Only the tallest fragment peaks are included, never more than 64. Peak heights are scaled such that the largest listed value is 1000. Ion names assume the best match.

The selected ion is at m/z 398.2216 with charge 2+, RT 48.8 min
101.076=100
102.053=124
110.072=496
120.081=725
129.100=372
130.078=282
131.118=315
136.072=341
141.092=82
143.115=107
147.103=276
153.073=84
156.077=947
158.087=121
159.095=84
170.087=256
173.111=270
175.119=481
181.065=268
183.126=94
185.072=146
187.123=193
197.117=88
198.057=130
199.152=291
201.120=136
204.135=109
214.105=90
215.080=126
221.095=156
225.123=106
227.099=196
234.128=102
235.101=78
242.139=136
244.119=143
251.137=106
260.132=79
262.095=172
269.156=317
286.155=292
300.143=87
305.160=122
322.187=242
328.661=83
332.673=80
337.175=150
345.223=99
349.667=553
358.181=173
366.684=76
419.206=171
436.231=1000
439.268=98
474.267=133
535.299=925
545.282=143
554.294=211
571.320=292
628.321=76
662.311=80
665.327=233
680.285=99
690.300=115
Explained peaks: y1 +H at 156.08, y2 +L at 269.16, y4 +GL at 439.27, y5 +D at 554.29, y6-NH3 at 665.33, y6-H2O²⁺ at 332.67, b2-NH3 at 225.12, Imm-H at 110.07
Interpretation: LQDGLLH (high, 95%)
Error: -0.0 ppm; Backbone bonds with an ion: 4 of 6; Source protein: Metalloproteinase inhibitor 1 (TIMP1, P01033)

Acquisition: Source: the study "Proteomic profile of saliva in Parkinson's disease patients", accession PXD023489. Organism(s): Homo sapiens. Conditions of this sample: material: saliva. Protein cleavage by trypsin. These spectra were measured on Q Exactive.